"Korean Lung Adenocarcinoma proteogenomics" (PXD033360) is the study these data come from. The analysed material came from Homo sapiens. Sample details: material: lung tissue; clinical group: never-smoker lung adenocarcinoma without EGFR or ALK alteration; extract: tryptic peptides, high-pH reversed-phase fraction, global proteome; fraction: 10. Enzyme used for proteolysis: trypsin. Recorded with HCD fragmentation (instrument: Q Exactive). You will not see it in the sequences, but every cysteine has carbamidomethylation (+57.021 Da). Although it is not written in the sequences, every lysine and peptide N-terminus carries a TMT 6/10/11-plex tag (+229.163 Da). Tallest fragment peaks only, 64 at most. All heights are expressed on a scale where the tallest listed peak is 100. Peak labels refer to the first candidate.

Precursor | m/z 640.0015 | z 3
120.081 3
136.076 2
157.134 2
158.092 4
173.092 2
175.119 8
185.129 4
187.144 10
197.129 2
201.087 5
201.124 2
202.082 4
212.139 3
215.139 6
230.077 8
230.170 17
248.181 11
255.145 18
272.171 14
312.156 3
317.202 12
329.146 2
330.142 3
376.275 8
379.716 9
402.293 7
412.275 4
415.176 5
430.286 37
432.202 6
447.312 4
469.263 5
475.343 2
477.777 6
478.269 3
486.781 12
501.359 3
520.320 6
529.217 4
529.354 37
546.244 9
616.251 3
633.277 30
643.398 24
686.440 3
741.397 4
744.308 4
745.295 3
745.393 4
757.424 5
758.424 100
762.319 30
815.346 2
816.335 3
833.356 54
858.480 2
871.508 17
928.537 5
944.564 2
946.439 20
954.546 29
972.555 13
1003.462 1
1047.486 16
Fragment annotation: 175.119 y(1), 272.171 y(2), 432.202 y(3), 546.244 y(4), 633.277 y(5), 762.319 y(6), 833.356 y(7), 946.439 y(8), 1047.486 y(9), 317.202 b(1), 430.286 b(2), 529.354 b(3), 643.398 b(4), 758.424 b(5), 871.508 b(6), 972.555 b(7), 158.092 y(1)-NH3, 255.145 y(2)-NH3, 415.176 y(3)-NH3, 529.217 y(4)-NH3, 616.251 y(5)-NH3, 744.308 y(6)-H2O, 745.295 y(6)-NH3, 815.346 y(7)-H2O, 816.335 y(7)-NH3, 412.275 b(2)-H2O, 741.397 b(5)-NH3, 954.546 b(7)-H2O, 402.293 a(2), 501.359 a(3), 944.564 a(7), 157.134 internal-IA-CO, 173.092 internal-AE-CO, 185.129 internal-IA, 187.144 internal-LT-CO, 197.129 internal-LT-H2O, 201.087 internal-AE, 202.082 internal-SN, 215.139 internal-LT, 230.077 internal-ND, 329.146 internal-VND, 230.170 tag ion
ID: SIVNDLTIAESNCPR - 0.99
Mods: only the fixed ones; Elemental formula: C77[13C]4H137N22[15N]O28S; Intensity explained: 85%; Bonds covered: 14 of 14; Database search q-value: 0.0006; Organism: Homo sapiens; Specificity: one end was not made by the enzyme